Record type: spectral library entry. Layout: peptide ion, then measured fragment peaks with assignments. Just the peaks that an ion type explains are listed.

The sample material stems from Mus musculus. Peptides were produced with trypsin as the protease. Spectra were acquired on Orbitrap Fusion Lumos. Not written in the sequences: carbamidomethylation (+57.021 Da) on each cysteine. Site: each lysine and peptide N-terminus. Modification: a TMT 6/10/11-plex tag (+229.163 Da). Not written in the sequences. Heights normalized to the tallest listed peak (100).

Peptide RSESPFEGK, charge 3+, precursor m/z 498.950
1. 193.640	10 b1++
2. 230.171	76 cleaved tag
3. 301.678	36 b3++
4. 336.188	9 b4-H2O++
5. 345.194	18 b4++
6. 376.277	33 y1
7. 384.715	13 b5-H2O++
8. 393.720	19 b5++
9. 433.299	100 y2
10. 456.278	12 b2-NH3
11. 467.255	14 b6++
12. 531.776	16 b7++
13. 544.331	18 y3-H2O
14. 562.342	79 y3
15. 585.321	34 b3-NH3
16. 602.349	13 b3
17. 661.386	10 a4
18. 672.354	62 b4-NH3
19. 689.380	12 b4
20. 709.411	40 y4
21. 806.464	20 y5
P(correct): 99%

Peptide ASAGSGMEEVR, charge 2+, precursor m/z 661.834
1. 158.093	16 y1-NH3
2. 175.119	62 y1
3. 230.170	100 cleaved tag
4. 257.161	8 y2-NH3
5. 273.212	13 a1
6. 274.187	36 y2
7. 301.208	24 b1
8. 388.239	10 b2
9. 403.230	7 y3
10. 603.330	7 b5
11. 791.393	10 b7
12. 920.435	10 b8
13. 935.426	6 y9
14. 1022.463	11 y10
15. 1049.475	14 b9
P(correct): 99%

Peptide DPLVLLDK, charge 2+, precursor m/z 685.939
1. 183.150	9 internal-PL-CO
2. 211.145	15 internal-PL
3. 230.171	100 cleaved tag
4. 310.213	14 internal-PLV
5. 345.198	85 b1
6. 376.277	79 y1
7. 442.251	9 b2
8. 491.304	16 y2
9. 527.341	13 a3
10. 555.335	24 b3
11. 604.388	20 y3
12. 626.409	10 a4
13. 654.404	30 b4
14. 717.472	28 y4
15. 767.487	17 b5
16. 816.541	13 y5
17. 880.572	5 b6
18. 995.599	9 b7
19. 1026.677	24 y7
P(correct): 99%

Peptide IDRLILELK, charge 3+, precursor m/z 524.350
1. 230.171	100 cleaved tag
2. 307.695	47 b3++
3. 343.255	30 b1
4. 364.237	11 b4++
5. 376.276	85 y1
6. 458.282	26 b2
7. 489.361	65 y2
8. 541.844	40 b7++
9. 557.383	34 y7++
10. 597.357	58 b3-NH3
11. 618.404	48 y3
12. 710.441	50 b4-NH3
13. 731.488	43 y4
14. 823.526	40 b5-NH3
15. 1082.679	16 b7
P(correct): 99%